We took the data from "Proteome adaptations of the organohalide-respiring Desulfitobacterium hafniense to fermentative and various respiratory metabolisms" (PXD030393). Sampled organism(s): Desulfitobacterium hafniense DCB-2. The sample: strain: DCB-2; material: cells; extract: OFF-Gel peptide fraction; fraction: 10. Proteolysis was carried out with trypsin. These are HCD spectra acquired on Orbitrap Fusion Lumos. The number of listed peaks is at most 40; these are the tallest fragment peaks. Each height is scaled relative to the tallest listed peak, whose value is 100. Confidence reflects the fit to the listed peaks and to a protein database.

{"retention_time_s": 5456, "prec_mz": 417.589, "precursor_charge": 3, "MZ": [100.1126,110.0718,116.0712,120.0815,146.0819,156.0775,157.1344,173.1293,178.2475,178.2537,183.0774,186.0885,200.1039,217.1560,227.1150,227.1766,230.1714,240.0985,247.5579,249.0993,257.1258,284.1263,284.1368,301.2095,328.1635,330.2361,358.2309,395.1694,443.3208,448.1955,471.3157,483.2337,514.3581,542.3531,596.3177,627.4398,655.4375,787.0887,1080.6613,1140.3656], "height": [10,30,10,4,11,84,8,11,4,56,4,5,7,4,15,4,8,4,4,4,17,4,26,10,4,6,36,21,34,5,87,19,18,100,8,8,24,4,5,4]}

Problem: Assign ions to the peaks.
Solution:
b4: 542.3531
b3: 471.3157
y1: 156.0775
b2: 358.2309
a3: 443.3208
Imm-H: 110.0718
y3: 284.1368
b5: 655.4375
y4-17: 395.1694
y5: 483.2337
a4: 514.3581
AQG internal: 257.1258
y2: 227.1150
b1: 301.2095
y6: 596.3177
whole tag: 230.1714
a5: 627.4398
AQ internal: 200.1039
a2: 330.2361
QG internal: 186.0885
AQGA internal: 328.1635
LL internal: 227.1766

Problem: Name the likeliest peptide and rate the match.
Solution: [TMT6plex]-AGLALLAQGAH
ID confidence: 0.99

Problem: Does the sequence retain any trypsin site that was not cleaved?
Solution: It has none.